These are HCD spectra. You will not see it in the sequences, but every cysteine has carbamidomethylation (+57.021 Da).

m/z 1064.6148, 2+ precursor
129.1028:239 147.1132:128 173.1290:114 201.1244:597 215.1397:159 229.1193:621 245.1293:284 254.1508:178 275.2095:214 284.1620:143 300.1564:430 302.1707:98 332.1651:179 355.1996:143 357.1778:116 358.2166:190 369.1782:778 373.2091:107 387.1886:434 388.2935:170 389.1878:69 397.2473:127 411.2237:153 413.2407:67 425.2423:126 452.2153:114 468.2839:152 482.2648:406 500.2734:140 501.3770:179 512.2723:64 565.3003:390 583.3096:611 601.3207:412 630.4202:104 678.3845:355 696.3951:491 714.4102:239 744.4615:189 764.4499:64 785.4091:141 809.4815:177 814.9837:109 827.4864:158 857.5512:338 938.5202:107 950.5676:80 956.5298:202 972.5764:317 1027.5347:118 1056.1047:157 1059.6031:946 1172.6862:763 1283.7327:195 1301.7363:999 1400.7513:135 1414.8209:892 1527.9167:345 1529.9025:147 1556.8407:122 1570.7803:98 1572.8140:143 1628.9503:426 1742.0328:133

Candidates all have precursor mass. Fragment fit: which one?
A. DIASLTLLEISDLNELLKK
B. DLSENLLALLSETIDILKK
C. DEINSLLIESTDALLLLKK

DIASLTLLEISDLNELLKK (A).

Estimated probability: 0.99
Assignments: 1301.7363 y11+, 1059.6031 y9+, 1414.8209 y12+, 369.1782 b4-H2O+, 1172.6862 y10+, 229.1193 b2+, 583.3096 b6-H2O+, 201.1244 a2+, 696.3951 b7-H2O+, 387.1886 b4+, 300.1564 b3+, 1628.9503 y14+, 601.3207 b6+, 482.2648 b5-H2O+, 1527.9167 y13+, 857.5512 y7+, 972.5764 y8+, 129.1028 y1-H2O+, 714.4102 b7+, 275.2095 y2+, 956.5298 b9+, 1283.7327 y11-H2O+, 744.4615 y6+, 501.3770 y4+, 809.4815 b8-H2O+, 388.2935 y3+, 215.1397 internal LT, 827.4864 b8+, 1056.1047 p-NH3++, 284.1620 internal SLT-H2O, 500.2734 b5+, 1742.0328 y15+, 147.1132 y1+, 357.1778 internal LNE, 814.9837 y14++, 938.5202 b9-H2O+, 373.2091 internal ASLT, 630.4202 y5+, 302.1707 internal SLT, 950.5676 y17++, 764.4499 y13++